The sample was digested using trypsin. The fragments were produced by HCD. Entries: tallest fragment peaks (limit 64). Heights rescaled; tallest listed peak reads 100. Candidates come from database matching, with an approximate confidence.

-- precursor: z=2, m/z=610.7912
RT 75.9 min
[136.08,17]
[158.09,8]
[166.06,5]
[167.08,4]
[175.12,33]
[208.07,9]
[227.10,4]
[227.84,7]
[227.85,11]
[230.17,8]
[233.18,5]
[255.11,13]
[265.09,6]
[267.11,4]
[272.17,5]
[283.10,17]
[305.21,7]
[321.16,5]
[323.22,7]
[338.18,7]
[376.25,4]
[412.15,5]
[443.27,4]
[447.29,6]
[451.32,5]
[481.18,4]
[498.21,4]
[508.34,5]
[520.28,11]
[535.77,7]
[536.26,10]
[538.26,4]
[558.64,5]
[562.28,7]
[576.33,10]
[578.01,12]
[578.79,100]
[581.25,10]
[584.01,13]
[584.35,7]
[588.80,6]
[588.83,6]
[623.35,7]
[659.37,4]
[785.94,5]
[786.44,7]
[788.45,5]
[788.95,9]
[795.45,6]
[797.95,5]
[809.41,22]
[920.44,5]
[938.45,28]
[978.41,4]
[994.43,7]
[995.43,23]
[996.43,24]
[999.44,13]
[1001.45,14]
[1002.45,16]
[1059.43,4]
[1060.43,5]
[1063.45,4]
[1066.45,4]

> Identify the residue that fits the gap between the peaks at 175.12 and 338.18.
Observed difference: 163.06. Matching residue: tyrosine (Y). Residue mass: 163.06.

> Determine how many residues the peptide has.
Residue count: 7.

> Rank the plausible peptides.
[TMTpro]-AAEM[Oxidation]C[Carbamidomethyl]YR
Chance of being right: 99%

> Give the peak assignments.
imm Y	136.08
y1-17	158.09
y1	175.12
intact tag	305.21
y2-17	321.16
y2	338.18
b1	376.25
b2	447.29
y3-17	481.18
y3	498.21
b3	576.33
prec-64(2+)	578.79
y4-64	581.25
b4-64	659.37

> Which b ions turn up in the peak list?
b1, b2 and b3.

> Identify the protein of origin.
Superkiller complex protein 3 (SKIC3, Q6PGP7), residues 1418 to 1424.

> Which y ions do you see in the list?
y1, y2 and y3.

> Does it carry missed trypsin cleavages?
None were missed.